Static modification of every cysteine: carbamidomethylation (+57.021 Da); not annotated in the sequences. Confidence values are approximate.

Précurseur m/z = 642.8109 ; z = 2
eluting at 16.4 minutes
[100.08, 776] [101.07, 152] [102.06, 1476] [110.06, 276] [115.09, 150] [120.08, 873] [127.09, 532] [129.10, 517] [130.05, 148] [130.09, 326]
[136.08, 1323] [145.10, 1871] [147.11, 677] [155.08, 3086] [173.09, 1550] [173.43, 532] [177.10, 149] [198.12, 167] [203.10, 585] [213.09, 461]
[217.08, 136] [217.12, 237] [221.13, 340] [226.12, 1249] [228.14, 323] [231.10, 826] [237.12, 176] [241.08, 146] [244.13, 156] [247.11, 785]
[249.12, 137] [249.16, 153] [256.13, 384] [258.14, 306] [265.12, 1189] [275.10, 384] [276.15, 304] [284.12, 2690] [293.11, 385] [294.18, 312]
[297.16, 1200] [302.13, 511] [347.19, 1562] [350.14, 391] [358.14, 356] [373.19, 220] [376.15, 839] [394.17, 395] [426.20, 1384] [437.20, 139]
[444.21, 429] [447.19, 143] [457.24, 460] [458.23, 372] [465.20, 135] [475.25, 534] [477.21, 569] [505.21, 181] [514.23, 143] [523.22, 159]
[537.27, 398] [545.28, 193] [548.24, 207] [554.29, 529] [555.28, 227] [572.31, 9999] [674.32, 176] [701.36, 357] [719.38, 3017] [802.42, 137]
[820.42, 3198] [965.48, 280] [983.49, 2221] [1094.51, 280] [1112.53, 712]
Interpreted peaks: y1 +K 147.11; y2 +E 276.15; y3 +A 347.19; y4 +Q 475.25; y5 +P 572.31; y6 +F 719.38; y7 +T 820.42; y8 +Y 983.49; y9 +E 1112.53; b2 +AT 173.09; b3 +E 302.13; b4 +Y 465.20; y1-H2O 129.10; y1-NH3 130.09; y2-H2O 258.14; y4-H2O 457.24; y4-NH3 458.23; y5-H2O 554.29; y5-NH3 555.28; y6-H2O 701.36; y7-H2O 802.42; y8-H2O 965.48; y9-H2O 1094.51; b2-H2O 155.08; b3-H2O 284.12; b4-H2O 447.19; a2 145.10; a4 437.20; internal PQ-CO 198.12; internal TE-CO 203.10; internal TE-H2O 213.09; internal TF-CO 221.13; internal PQ 226.12; internal TE 231.10; internal YT-CO 237.12; internal YT-H2O 247.11; internal TF 249.12; internal YT 265.12; internal EY-H2O 275.10; internal EY 293.11; internal PQA 297.16; internal FPQ 373.19; internal PQAE 426.20; Imm-Q 101.07; Imm-E 102.06; Imm-F 120.08; Imm-Y 136.08
Proposed sequence: ATEYTFPQAEK
Confidence: 0.99
Runners-up: none
Modifications: none | Chemical formula: C58H85N13O20 | Precursor mass error: +3.0 ppm | Measured neutral mass: 1283.607 Da

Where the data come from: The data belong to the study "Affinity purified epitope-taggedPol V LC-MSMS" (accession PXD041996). Organism of origin: Arabidopsis thaliana. Recorded for this sample: strain: T87 cell line; material: cultured cells; genotype: stably expressing 3xFLAG-10xHis-NRPE1 and GFP; extract: anti-FLAG affinity purified Pol V complex; medium: JPL3 medium. Digest: trypsin. Run on Q Exactive, fragmented with HCD.